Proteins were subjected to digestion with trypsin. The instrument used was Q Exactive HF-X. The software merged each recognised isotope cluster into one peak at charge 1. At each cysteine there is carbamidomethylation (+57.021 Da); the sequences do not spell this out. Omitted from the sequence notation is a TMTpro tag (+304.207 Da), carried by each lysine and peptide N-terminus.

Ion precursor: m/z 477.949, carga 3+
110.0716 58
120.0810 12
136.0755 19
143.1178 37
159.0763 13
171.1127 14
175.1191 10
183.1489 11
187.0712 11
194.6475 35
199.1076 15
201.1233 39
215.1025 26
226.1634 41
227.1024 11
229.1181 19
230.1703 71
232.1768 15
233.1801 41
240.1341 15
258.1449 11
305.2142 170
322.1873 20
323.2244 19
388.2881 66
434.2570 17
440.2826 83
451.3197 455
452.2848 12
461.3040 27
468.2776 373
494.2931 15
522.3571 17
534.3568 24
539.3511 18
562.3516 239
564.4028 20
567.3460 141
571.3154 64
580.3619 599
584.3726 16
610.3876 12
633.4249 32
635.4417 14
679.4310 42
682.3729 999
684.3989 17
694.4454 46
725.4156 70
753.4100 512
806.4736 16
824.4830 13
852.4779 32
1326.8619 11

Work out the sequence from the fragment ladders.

The precursor, m/z 477.949 with charge state 3+, has neutral mass 1430.825 Da.

y series from the C-terminal end, starting value H2O + H+ (19.018):
y1 451.3197: +432.3019 = K(+304.21)
y2 580.3619: +129.0422 = E
y3 679.4310: +99.0691 = V
Beyond the last y ion, up to the whole peptide (MH+): 752.40 = a stretch of undetermined residues

The b-ion series, read from the N-terminus, with a start of 1.007 (one proton):
b1 468.2776: +467.2703 = Y with the terminal +304.21
b2 567.3460: +99.0684 = V
b3 682.3729: +115.0269 = D
b4 753.4100: +71.0371 = A
b5 852.4779: +99.0679 = V
Last b ion to MH+ minus water: 561.34 = a gap that could be E + K(+304.21)

With a calculated mass of 1430.827 Da, YVDAVEK is the matched peptide.

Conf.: 0.99
Interpreted peaks: 682.37 b3, 580.36 y2, 753.41 b4, 451.32 y1, 468.28 b1, 562.35 y2-H2O, 305.21 tag ion, 567.35 b2, 440.28 a1, 725.42 a4, 679.43 y3, 226.16 y1++, 201.12 int VE-CO, 143.12 int AV-CO, 852.48 b5, 215.10 int VD, 322.19 y6+++, 136.08 immonium Y, 229.12 int VE, 539.35 a2, 171.11 int AV, 159.08 int DA-CO, 824.48 a5, 187.07 int DA